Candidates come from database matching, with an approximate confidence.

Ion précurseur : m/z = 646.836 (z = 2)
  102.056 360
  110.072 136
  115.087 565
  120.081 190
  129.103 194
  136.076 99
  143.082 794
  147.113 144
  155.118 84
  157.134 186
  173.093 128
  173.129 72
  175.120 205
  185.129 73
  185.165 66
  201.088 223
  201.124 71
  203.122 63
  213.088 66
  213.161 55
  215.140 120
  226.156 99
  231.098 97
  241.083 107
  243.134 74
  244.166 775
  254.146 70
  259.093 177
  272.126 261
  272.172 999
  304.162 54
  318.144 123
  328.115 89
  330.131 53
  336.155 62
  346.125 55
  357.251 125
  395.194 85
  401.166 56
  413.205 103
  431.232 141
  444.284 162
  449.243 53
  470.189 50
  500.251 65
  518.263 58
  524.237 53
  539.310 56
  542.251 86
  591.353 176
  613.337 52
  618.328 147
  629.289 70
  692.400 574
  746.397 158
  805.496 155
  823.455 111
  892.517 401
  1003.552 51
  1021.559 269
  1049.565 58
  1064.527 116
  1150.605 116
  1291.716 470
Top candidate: AAEESITFSLPK (90%)
Theoretical neutral mass: 1291.6660 Da; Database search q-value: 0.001; From protein: 4-hydroxy-3-methylbut-2-enyl diphosphate reductase (ispH2, A0ABY3YZ21); Organism: Streptomyces rimosus
Annotated peaks:
ion	m/z
imm E	102.056
a2	115.087
imm F	120.081
y1-H2O	129.103
b2	143.082
y1	147.113
int(AE-CO)	173.093
int(SI-CO)	173.129
int(AE)	201.088
int(SI)	201.124
int(IT)	215.140
y2-H2O	226.156
int(EE-CO)	231.098
int(EE-H2O)	241.083
y2	244.166
int(EE)	259.093
b3	272.126
int(TFS-H2O)	318.144
int(EES-H2O)	328.115
int(AEE)	330.131
int(TFS)	336.155
int(EES)	346.125
y3	357.251
b4	401.166
y4	444.284
int(SITF)	449.243
b5-H2O	470.189
y5	591.353
y6	692.400
y8	892.517
y9-H2O	1003.552
y9	1021.559
y10	1150.605

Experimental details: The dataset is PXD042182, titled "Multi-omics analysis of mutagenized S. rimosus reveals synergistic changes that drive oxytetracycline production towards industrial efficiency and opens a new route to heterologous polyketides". The sample comes from Streptomyces rimosus subsp. rimosus. Conditions of this sample: material: cells. The proteins had been digested by trypsin. The spectra were recorded on Q Exactive HF. Note that fragments of known charge are reported as if singly charged.